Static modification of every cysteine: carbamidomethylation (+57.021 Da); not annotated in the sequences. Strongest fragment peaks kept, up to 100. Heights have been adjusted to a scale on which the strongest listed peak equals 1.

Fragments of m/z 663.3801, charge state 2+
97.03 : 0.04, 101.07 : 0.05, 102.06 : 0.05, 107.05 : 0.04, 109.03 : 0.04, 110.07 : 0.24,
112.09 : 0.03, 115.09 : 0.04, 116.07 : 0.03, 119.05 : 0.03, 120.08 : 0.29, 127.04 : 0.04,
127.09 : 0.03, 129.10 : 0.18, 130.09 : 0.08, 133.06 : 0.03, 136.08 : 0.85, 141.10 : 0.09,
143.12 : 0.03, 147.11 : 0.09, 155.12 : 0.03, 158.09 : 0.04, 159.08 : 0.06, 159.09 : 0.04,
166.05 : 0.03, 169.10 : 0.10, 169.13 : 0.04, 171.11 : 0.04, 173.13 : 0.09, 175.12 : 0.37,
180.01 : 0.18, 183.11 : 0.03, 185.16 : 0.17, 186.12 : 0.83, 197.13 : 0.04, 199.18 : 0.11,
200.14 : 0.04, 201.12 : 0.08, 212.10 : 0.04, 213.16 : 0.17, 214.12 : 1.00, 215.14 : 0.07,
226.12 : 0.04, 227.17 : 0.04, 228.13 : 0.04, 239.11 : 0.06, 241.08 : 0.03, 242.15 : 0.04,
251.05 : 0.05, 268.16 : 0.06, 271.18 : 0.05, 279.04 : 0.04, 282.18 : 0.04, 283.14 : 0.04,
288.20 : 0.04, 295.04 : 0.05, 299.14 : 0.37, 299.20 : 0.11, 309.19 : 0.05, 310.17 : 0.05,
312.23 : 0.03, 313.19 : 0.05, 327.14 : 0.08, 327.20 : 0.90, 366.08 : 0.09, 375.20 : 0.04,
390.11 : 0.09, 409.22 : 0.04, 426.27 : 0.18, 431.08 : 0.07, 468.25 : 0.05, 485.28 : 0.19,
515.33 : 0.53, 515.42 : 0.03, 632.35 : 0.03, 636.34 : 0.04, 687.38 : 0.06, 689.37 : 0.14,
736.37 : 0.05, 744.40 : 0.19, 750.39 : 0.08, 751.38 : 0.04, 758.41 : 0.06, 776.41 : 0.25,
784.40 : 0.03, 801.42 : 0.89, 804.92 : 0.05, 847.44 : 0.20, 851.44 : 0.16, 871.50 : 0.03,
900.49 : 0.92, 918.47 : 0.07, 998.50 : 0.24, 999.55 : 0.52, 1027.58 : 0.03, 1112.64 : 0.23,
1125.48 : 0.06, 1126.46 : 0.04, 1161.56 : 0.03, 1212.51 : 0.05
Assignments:
- y1 +R, 175.12
- y2 +I, 288.20
- y5 +GGI, 515.33
- y7 +GD, 687.38
- y8 +G, 744.40
- y9 +G, 801.42
- y10 +V, 900.49
- y11 +V, 999.55
- y12 +L, 1112.64
- b2 +NV, 214.12
- b3 +L, 327.20
- b4 +V, 426.27
- y1-NH3, 158.09
- y2-NH3, 271.18
- y9-NH3, 784.40
- b3-H2O, 309.19
- b3-NH3, 310.17
- a2, 186.12
- a3, 299.20
- int(GI-CO), 143.12
- int(GI), 171.11
- int(VL-CO), 185.16
- int(II-CO), 199.18
- int(VL), 213.16
- int(II), 227.17
- int(GGI), 228.13
- int(VLV), 312.23
- int(VVGG), 313.19
- immonium R-NH3, 112.09
Call: NVLVVGGGDGGIIR, 99%
Modifications: none; Mass error: -0.5 ppm; Protein match: Spermidine synthase (PF3D7_1129000, Q8II73); Location: 119-132; Protein's organism: Plasmodium falciparum

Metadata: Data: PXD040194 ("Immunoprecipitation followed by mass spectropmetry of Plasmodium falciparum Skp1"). Organism(s): Plasmodium falciparum 3D7. Cleaved with trypsin. Run on Q Exactive HF, fragmented with HCD.